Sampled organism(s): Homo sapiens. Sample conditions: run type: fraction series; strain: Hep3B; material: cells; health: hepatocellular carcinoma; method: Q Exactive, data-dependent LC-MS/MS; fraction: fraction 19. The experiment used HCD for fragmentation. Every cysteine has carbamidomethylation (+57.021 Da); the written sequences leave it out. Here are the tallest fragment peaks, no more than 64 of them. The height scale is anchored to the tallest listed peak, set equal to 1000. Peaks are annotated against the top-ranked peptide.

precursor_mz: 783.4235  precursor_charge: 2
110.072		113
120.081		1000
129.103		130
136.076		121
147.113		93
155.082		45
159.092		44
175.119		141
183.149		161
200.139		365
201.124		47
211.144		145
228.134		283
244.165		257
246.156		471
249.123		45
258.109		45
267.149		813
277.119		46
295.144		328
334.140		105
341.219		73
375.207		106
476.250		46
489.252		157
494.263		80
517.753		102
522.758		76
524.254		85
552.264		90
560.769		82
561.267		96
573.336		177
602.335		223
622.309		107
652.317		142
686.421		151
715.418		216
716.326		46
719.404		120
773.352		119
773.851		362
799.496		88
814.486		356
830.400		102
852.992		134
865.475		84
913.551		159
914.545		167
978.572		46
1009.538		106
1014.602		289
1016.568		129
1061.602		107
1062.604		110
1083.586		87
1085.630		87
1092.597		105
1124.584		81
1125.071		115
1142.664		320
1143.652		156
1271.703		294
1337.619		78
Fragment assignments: y1 (147.113) | y2 (244.165) | y3 (375.207) | y4 (489.252) | y5 (602.335) | y6 (715.418) | y7 (814.486) | y8 (913.551) | y9 (1014.602) | y10 (1085.630) | y11 (1142.664) | y12 (1271.703) | b2 (295.144) | y1-H2O (129.103) | a2 (267.149) | int. LN-CO (200.139) | int. TV (201.124) | int. LN (228.134) | int. FE-CO (249.123) | int. EGA (258.109) | int. FE (277.119) | int. FEG (334.140) | int. ILN (341.219) | immonium F (120.081)
Ranked matches:
1. FFEGATVVILNMPK (99%)
Modified residues: none | Elemental formula: C74H116N16O19S | Theoretical neutral mass: 1564.8323 Da | Intensity explained: 55% | From protein: Protein AAR2 homolog (AAR2, Q9Y312) | Location: 15-28 | Residues the ladder does not order: none